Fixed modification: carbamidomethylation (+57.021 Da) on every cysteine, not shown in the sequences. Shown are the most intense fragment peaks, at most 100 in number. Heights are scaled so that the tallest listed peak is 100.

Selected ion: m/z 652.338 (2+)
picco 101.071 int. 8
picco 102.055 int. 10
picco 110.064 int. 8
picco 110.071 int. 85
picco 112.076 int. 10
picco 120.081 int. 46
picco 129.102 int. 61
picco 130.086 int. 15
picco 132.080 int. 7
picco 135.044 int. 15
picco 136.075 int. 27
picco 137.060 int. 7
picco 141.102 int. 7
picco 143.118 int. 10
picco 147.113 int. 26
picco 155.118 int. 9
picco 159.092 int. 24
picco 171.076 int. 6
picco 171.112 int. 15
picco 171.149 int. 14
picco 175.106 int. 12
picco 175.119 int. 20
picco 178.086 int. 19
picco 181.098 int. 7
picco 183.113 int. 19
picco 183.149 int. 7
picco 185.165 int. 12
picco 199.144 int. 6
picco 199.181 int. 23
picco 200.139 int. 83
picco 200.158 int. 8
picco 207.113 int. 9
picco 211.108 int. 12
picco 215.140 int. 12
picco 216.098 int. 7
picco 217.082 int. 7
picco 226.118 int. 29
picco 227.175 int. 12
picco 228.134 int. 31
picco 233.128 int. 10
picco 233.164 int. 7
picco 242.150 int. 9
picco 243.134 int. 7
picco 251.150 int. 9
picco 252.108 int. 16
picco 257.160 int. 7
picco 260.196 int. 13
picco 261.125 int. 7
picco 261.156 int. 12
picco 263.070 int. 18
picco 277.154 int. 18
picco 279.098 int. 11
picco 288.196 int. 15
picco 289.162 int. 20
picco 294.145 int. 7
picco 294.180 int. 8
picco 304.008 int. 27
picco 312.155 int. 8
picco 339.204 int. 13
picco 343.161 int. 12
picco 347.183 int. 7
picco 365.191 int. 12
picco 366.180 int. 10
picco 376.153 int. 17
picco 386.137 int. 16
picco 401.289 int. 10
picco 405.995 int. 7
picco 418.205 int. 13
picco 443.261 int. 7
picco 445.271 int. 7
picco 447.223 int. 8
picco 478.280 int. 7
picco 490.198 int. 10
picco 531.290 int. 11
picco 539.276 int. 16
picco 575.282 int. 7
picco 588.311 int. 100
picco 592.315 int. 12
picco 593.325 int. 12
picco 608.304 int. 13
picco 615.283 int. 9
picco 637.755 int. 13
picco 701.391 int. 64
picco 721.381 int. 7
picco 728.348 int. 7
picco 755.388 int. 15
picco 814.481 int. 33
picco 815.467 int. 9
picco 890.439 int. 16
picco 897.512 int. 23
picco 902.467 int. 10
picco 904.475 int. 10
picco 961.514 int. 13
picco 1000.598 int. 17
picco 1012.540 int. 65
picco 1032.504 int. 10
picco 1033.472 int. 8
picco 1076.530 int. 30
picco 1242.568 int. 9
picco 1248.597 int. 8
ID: NLDM[Oxidation]LLGLENR
Posterior probability: 99%
PTMs: oxidation on M4; Explained intensity: 34%; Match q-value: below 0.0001; Stretches of unproven order: N1-L2
Peak identities: 102.055 (immonium E), 175.119 (y(1)), 200.139 (a(2)), 211.108 (b(2)-NH3), 228.134 (b(2)), 289.162 (y(2)), 343.161 (b(3)), 376.153 (LDM[Oxidation] internal), 418.205 (y(3)), 490.198 (b(4)), 531.290 (y(4)), 588.311 (y(5)), 701.391 (y(6)), 814.481 (y(7)), 897.512 (y(8)-CH4SO), 961.514 (y(8)), 1012.540 (y(9)-CH4SO), 1076.530 (y(9))

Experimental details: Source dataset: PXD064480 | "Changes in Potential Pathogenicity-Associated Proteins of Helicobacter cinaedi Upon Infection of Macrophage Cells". The biological material was derived from Helicobacter cinaedi CCUG 18818 = ATCC BAA-847. Experimental condition: strain: ATCC BAA-847. Digested with trypsin. Run on Q Exactive HF.